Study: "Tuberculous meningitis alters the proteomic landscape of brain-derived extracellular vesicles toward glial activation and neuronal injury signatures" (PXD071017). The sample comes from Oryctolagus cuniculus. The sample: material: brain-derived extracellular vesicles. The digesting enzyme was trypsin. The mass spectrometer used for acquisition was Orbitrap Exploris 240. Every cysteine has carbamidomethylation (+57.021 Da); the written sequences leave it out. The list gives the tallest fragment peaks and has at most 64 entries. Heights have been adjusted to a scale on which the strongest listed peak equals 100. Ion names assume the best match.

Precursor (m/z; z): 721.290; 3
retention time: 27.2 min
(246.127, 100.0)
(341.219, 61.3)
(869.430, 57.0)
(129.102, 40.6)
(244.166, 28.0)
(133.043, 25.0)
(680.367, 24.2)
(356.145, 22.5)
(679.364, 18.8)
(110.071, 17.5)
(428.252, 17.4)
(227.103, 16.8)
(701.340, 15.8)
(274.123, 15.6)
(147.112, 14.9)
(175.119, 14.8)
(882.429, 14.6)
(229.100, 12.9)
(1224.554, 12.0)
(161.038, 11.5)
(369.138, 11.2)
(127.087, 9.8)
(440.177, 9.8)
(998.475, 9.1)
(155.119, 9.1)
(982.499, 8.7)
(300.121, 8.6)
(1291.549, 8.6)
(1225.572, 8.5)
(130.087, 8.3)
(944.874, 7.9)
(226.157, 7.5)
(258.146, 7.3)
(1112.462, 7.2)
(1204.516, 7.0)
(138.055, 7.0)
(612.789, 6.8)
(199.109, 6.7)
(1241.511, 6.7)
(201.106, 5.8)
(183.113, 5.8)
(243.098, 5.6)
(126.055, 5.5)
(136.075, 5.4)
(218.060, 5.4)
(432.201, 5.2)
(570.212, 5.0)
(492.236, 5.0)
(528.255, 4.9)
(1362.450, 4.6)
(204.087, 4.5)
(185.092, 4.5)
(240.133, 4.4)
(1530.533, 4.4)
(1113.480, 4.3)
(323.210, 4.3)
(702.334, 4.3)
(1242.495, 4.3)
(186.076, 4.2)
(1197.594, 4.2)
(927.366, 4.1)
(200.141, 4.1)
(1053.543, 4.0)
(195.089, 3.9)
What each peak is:
110.071 → immonium H
129.102 → y1-H2O
130.087 → y1-NH3
133.043 → a1
147.112 → y1
226.157 → y2-H2O
244.166 → y2
246.127 → a2
274.123 → b2
323.210 → y3-H2O
341.219 → y3
428.252 → y4
944.874 → y17²⁺
1204.516 → y11
1291.549 → y12
Rank 1: CICNEGHSGEDCSEVSPPK, probability 0.90
Modified residues: only the fixed ones | Taxon: Oryctolagus cuniculus | Order taken from the database: C1-I2, C3-H7, G9-V15